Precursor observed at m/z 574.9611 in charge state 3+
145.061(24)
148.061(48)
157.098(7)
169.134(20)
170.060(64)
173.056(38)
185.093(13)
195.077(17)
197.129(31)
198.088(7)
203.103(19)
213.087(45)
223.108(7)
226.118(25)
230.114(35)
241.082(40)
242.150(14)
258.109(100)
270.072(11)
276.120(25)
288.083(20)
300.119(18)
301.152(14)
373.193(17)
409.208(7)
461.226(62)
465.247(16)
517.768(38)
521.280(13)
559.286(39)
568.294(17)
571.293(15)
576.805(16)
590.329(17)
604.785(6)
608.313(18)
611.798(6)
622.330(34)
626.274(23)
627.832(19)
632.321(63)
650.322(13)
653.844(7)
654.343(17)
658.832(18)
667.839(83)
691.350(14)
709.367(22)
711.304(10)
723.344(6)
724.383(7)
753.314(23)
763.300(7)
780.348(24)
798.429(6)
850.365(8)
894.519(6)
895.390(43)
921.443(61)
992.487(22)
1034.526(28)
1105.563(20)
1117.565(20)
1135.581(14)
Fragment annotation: y1 +E at 148.061, y2 +Q at 276.120, b5 at 622.330, b6 +S at 709.367, b8 +PD at 921.443, b8²⁺ at 461.226, b9 +I at 1034.526, b9²⁺ at 517.768, b10 +T at 1135.581, b10²⁺ at 568.294, b11²⁺ +Q at 632.321, b12²⁺ +A at 667.839, b13²⁺ +L at 724.383, y2-H2O at 258.109, b6-H2O at 691.350, b10-H2O at 1117.565, b10-H2O²⁺ at 559.286, b12-H2O²⁺ at 658.832, internal SP-CO at 157.098, internal SP at 185.093, internal PD at 213.087, internal TQ at 230.114, internal LQ at 242.150, internal SPD at 300.119, internal TQA at 301.152
Proposed sequence: KRSYSSPDITQALQE, secure
Elemental formula: C73H119N21O27
Monoisotopic mass: 1721.8584 Da
Error: +1.8 ppm
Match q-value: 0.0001
Protein match: Ubiquitin carboxyl-terminal hydrolase 8 (Usp8, Q80U87)
Position in protein: 676-690
Species: Mus musculus
Measured neutral mass: 1721.861 Da

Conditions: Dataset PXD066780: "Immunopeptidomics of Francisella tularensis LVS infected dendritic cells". The experiment did not involve protease digestion of the sample. Data acquired on Q Exactive.